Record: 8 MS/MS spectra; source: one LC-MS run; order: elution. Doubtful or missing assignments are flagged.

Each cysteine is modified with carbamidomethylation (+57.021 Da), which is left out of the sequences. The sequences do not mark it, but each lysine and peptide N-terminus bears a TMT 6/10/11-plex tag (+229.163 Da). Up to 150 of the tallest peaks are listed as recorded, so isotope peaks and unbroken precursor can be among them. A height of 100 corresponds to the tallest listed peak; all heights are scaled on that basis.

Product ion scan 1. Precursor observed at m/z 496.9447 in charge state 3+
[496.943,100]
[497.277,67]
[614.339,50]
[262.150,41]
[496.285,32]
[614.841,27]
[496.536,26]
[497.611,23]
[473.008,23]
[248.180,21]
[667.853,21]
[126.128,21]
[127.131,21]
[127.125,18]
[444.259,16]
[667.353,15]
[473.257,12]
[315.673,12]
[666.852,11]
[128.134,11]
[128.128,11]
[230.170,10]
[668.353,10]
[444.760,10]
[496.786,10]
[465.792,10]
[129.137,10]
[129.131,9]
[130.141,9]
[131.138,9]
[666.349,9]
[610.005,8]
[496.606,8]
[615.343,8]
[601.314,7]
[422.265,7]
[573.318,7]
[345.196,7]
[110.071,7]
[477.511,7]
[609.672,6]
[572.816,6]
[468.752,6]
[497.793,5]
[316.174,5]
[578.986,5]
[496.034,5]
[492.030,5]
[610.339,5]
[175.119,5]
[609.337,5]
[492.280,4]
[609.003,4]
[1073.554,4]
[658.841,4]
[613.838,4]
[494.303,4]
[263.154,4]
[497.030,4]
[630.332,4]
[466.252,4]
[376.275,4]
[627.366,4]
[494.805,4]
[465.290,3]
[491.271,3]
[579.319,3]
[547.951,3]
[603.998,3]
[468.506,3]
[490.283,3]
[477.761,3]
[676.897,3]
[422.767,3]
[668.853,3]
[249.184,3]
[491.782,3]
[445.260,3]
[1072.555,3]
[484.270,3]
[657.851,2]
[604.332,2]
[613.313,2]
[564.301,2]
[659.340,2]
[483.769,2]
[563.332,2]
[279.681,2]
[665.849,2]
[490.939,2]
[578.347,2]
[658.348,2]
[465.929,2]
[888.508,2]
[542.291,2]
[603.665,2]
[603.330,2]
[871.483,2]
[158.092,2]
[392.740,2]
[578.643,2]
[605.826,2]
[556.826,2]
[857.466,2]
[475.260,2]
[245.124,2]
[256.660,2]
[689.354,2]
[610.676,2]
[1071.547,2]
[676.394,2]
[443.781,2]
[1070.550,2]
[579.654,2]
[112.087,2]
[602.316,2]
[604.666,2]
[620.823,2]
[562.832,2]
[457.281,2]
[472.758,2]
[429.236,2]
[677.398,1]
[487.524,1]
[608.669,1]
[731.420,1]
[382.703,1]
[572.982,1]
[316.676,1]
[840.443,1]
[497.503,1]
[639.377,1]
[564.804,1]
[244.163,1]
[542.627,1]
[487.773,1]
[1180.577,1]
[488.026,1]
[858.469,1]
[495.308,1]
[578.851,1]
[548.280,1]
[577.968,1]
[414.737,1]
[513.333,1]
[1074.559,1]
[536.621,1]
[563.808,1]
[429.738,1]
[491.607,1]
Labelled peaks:
ion	m/z
y1 +R	175.119
y2 +S	262.150
y6	888.508
y8 2+ +QQ	572.816
b1 +D	345.196
b2 +Q	473.257
b3 +Q	601.314
b6 2+ +PGK	556.826
b7 2+ +D	614.339
b8 2+ +S	657.851
y1-NH3	158.092
y2-NH3	245.124
y6-NH3	871.483
y8-H2O 2+	563.808
y8-NH3 2+	564.301
b7-NH3 2+	605.826
a3	573.318
prec-H2O 3+	490.939
prec-NH3 3+	491.271
prec 3+	496.943
internal PGKD	627.366
imm. R-NH3	112.087
intact tag	230.170
reporter	126.128
reporter	127.125
reporter	127.131
reporter	128.128
reporter	128.134
reporter	129.131
reporter	129.137
reporter	130.141
reporter	131.138
y2 iso1	263.154
prec-NH3 3+ iso1	491.607
prec 3+ iso1	497.277
prec 3+ iso2	497.611
y8-NH3 2+ iso1	564.804
b3 iso1	602.316
b7 2+ iso1	614.841
b7 2+ iso2	615.343
b8 2+ iso1	658.348
ID: DQQPGKDSR
ID confidence: 55%
Close rivals: none

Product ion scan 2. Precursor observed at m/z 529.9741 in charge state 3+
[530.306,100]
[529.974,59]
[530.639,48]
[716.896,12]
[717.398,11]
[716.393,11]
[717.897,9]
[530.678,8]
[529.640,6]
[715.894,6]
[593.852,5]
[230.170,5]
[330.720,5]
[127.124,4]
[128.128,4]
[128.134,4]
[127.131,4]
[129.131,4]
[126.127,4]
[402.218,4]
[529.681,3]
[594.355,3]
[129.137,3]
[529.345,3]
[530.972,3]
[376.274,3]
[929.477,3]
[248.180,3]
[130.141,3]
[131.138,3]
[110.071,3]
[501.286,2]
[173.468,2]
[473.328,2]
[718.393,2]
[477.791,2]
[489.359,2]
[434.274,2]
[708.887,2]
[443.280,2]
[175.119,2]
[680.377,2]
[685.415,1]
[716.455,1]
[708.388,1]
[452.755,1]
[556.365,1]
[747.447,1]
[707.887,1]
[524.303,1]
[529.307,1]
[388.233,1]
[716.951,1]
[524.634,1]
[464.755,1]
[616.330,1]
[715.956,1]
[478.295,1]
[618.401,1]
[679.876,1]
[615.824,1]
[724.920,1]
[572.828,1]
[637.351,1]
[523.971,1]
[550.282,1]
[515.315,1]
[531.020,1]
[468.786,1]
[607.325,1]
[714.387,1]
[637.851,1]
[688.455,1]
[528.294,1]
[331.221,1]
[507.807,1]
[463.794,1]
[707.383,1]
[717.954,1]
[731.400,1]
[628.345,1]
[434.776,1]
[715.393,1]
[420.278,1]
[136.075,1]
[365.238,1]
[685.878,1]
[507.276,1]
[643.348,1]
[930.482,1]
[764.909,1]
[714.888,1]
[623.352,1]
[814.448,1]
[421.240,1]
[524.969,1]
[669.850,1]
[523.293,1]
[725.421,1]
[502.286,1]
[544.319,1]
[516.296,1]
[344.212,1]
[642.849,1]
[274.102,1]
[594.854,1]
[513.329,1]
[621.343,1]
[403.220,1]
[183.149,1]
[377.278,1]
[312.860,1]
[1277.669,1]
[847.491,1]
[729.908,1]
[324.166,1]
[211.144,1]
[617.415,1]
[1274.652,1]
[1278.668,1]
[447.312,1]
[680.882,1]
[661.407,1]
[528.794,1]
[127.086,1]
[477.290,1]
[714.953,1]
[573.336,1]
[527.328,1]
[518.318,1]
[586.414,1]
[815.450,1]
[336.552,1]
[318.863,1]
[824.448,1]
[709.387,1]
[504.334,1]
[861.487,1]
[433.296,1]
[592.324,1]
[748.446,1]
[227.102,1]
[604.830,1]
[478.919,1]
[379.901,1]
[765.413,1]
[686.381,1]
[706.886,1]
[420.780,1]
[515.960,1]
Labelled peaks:
ion	m/z
y1 +K	376.274
y2 +L	489.359
y3 +E	618.401
y4 +E	747.447
y7 2+ +PSR	544.319
y8 2+ +V	593.852
b2 +GD	402.218
b3 +V	501.286
b6 2+ +PSR	421.240
b8 2+ +EE	550.282
y9-NH3 2+	642.849
b6-NH3	824.448
prec-H2O 3+	523.971
prec-NH3 3+	524.303
prec 3+	529.974
intact tag	230.170
reporter	126.127
reporter	127.124
reporter	127.131
reporter	128.128
reporter	128.134
reporter	129.131
reporter	129.137
reporter	130.141
reporter	131.138
y1 iso1	377.278
b2 iso1	403.220
b3 iso1	502.286
prec-NH3 3+ iso1	524.634
prec-NH3 3+ iso2	524.969
prec 3+ iso1	530.306
prec 3+ iso2	530.639
prec 3+ iso3	530.972
y8 2+ iso1	594.355
y8 2+ iso2	594.854
y9-NH3 2+ iso1	643.348
y4 iso1	748.446
ID: GDVPSREELK
ID confidence: 85%
Close rivals: none

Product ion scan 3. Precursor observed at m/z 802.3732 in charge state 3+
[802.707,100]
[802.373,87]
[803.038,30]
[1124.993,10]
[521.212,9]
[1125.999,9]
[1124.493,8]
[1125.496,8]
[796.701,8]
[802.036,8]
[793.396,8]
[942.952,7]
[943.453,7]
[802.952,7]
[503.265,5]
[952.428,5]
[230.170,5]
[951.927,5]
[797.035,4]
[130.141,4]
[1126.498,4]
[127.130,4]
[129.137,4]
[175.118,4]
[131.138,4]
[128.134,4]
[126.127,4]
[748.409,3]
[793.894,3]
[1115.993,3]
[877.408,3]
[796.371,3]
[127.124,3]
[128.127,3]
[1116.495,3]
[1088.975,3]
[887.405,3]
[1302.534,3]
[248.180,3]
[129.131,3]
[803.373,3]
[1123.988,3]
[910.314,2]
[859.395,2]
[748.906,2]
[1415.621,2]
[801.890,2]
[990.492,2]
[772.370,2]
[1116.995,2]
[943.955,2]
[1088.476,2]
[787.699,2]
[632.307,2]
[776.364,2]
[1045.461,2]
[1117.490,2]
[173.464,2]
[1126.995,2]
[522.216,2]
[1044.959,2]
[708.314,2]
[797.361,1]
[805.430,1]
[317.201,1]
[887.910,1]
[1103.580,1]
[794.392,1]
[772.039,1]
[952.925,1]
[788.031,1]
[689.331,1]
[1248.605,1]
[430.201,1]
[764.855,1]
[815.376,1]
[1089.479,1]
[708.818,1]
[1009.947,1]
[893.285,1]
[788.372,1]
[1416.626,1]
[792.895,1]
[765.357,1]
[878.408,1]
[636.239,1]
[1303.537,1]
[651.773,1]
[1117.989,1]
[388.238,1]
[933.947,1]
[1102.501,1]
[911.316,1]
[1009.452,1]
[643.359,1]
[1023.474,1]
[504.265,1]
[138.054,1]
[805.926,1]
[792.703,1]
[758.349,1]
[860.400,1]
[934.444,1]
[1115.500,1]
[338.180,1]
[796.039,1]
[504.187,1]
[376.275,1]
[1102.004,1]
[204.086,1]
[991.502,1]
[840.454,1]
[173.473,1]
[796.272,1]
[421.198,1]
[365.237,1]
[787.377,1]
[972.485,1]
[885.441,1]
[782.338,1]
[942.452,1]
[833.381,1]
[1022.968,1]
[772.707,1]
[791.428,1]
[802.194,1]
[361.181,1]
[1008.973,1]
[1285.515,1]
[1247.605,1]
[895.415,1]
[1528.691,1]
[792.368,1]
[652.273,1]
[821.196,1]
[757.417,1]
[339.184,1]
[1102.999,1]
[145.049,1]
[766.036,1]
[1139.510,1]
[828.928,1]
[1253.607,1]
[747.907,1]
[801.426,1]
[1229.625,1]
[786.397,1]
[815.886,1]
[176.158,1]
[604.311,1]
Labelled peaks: none
ID: unassigned

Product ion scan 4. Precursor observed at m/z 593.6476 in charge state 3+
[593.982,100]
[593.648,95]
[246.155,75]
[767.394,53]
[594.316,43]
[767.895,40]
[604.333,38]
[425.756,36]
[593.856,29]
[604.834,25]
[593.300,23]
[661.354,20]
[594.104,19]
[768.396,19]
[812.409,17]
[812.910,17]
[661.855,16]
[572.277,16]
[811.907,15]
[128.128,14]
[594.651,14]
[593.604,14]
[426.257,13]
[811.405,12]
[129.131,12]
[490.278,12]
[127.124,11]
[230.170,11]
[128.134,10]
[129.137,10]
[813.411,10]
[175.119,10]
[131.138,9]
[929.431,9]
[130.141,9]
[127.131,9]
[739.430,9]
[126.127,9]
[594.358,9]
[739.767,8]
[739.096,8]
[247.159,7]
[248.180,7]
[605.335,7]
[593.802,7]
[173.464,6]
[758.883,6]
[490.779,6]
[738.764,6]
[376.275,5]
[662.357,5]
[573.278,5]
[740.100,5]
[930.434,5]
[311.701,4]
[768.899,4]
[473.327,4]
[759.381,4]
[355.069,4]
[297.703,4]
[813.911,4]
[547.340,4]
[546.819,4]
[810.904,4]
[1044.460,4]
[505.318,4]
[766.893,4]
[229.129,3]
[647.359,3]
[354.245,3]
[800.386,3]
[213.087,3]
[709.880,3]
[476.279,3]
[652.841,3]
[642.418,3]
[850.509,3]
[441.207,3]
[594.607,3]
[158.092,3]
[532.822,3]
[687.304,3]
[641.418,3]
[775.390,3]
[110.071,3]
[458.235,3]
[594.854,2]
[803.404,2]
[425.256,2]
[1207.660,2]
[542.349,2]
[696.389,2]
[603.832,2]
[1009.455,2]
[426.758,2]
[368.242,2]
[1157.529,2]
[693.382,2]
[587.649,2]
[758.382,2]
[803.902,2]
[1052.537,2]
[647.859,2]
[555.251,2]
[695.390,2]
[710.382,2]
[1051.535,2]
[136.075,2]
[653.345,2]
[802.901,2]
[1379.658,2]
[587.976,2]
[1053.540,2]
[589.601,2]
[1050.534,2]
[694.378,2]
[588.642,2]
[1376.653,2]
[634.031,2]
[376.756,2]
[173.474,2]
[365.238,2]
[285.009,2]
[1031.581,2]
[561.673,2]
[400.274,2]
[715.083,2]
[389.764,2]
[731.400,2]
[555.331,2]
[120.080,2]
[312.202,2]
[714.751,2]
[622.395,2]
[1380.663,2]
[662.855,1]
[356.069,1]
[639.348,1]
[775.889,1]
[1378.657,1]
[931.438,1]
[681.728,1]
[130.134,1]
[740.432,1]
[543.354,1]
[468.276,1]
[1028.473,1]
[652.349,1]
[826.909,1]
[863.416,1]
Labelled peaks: none
ID: unknown

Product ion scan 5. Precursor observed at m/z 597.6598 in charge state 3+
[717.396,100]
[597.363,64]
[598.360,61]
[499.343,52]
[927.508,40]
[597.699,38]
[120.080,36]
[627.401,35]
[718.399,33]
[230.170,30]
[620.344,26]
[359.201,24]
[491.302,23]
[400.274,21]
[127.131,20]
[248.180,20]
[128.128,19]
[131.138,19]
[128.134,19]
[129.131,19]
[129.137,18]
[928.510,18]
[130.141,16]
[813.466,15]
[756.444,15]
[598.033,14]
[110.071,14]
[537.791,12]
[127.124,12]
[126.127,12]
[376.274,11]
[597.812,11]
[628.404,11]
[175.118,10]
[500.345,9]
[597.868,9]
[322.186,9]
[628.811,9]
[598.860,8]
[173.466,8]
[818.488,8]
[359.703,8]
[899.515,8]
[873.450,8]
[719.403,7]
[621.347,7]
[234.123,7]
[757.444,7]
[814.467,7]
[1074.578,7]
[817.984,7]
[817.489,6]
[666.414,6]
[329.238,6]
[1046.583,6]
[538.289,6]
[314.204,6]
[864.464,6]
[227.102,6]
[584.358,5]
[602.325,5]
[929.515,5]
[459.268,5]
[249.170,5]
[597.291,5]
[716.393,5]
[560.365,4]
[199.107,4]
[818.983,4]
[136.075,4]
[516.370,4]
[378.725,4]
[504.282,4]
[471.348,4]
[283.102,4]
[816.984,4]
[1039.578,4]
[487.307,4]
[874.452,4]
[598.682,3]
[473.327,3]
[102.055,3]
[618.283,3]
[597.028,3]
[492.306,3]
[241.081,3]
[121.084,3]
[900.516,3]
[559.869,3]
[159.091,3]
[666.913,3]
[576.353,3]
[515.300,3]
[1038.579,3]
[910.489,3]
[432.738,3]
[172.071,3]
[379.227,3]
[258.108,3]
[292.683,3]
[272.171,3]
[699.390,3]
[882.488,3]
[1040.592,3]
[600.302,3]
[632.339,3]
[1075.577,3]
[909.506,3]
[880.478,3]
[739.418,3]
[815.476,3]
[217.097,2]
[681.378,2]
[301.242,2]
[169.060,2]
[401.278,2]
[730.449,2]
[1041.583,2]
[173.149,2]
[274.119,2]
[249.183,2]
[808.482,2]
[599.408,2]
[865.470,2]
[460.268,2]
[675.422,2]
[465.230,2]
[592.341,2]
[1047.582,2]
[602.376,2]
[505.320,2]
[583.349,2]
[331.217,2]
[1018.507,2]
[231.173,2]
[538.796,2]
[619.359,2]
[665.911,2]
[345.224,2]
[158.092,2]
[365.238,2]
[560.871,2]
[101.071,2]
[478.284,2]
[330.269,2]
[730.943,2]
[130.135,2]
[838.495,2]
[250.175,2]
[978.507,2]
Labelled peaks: none
ID: no confident match

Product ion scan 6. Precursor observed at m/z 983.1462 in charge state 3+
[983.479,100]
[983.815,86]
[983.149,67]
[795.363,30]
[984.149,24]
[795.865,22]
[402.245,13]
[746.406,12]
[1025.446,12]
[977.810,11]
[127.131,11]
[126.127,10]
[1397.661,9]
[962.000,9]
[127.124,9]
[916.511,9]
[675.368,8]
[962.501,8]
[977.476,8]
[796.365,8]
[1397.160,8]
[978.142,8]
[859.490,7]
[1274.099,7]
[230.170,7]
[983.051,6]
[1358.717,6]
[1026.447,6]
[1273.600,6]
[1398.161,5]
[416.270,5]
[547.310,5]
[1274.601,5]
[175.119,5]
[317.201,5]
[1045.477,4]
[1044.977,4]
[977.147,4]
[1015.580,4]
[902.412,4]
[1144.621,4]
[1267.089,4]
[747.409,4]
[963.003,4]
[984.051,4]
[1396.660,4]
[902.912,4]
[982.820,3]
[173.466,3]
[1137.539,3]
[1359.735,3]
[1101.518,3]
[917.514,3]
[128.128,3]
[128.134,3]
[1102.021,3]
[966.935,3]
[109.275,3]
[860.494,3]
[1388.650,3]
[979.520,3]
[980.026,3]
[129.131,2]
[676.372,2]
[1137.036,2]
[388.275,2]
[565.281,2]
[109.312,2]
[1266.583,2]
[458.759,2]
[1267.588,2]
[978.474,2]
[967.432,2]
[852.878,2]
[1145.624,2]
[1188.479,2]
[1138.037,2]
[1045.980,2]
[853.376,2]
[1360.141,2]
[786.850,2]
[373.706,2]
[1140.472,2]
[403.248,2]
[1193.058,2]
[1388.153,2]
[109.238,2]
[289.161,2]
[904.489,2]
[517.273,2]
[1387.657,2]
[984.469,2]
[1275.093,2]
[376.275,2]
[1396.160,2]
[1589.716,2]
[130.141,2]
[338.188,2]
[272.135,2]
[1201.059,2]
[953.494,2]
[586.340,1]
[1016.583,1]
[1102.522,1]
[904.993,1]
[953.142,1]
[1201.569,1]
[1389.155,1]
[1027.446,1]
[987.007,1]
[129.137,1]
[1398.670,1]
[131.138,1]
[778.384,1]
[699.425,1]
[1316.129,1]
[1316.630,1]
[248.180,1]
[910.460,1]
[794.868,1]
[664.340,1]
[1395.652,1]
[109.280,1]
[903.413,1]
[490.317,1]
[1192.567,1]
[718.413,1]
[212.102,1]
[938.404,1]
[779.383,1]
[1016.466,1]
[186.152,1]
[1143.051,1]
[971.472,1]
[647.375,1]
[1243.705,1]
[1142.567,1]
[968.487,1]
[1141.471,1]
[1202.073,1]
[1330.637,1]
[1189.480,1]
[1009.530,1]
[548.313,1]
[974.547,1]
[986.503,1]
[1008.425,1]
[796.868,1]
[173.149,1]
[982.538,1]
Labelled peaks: none
ID: unassigned

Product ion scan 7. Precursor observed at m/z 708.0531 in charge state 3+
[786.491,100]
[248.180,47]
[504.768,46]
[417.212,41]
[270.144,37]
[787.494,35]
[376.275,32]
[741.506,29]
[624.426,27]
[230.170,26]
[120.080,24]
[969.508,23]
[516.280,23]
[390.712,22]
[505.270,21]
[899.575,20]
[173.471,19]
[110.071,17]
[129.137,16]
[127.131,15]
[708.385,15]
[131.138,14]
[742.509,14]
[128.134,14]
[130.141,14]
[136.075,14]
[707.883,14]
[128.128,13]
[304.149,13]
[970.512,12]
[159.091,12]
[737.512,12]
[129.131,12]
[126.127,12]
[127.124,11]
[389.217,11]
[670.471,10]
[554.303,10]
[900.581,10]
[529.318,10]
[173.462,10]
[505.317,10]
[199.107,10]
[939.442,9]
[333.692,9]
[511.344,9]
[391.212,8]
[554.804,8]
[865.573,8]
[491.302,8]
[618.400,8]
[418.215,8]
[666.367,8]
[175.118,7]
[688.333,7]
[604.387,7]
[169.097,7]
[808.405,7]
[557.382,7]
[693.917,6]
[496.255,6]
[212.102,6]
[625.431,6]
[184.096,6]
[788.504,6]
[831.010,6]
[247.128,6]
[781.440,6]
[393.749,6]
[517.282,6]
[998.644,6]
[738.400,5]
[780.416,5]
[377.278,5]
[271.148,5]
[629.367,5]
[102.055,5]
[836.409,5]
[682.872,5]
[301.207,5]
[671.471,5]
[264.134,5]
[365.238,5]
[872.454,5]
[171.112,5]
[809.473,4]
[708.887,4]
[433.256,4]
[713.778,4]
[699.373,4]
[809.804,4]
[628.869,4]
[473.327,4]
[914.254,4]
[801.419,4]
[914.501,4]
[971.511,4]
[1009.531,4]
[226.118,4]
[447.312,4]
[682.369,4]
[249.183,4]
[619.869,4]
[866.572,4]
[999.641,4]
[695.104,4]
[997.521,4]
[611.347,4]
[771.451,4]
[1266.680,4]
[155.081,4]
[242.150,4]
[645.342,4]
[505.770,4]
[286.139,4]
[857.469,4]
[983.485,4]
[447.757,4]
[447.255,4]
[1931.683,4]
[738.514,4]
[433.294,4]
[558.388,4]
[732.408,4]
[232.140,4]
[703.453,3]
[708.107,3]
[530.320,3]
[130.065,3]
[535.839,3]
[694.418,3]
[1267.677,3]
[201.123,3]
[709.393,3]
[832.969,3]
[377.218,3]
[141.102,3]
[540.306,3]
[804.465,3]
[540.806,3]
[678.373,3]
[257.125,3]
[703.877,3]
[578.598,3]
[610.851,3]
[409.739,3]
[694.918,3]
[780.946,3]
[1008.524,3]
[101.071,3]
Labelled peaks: none
ID: unassigned

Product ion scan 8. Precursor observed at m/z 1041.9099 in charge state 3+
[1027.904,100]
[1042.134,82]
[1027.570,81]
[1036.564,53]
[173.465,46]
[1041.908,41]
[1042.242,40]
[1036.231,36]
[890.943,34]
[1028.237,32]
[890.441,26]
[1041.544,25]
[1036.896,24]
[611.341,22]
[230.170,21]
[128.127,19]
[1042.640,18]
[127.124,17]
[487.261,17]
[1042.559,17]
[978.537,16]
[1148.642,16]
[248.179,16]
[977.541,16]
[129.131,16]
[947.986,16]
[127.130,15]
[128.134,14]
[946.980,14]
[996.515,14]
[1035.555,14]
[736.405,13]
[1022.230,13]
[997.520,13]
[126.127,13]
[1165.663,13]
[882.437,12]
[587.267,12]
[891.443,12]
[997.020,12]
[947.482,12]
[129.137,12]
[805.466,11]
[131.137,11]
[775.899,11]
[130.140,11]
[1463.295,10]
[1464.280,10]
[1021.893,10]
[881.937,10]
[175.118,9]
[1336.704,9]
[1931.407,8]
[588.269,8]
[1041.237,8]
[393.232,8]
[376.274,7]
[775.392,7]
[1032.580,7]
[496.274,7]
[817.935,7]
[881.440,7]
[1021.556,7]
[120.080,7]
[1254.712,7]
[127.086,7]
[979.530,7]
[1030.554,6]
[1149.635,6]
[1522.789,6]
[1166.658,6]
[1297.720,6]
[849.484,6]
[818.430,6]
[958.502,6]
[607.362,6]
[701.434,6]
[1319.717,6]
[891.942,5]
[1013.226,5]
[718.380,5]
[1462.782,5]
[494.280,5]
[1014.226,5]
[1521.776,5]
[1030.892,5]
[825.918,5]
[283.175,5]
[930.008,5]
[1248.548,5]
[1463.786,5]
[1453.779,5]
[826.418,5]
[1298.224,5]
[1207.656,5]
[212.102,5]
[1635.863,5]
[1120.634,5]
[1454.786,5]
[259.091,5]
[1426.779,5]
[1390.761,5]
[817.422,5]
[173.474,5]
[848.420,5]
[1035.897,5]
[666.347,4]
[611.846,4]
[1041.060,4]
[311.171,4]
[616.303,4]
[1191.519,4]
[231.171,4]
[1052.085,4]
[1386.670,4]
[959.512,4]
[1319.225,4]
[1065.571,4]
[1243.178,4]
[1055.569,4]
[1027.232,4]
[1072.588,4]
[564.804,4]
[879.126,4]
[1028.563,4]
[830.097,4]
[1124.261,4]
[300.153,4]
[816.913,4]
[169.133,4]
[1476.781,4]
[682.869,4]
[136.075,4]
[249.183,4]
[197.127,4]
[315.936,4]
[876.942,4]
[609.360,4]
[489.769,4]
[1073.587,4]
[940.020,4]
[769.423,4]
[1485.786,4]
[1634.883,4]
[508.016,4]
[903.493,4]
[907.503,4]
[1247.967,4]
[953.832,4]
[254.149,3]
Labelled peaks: none
ID: no confident match

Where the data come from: Organism of origin: Thermochaetoides thermophila. Recorded for this sample: strain: CGMCC 3.17990; material: mycelium; medium: CCM medium; time: 3 days growth; temperature: 30, 50 and 55 °C mixed in one TMT set; fraction: 9. Proteolysis: trypsin. The spectra come from Q Exactive Plus, and fragmentation was by HCD.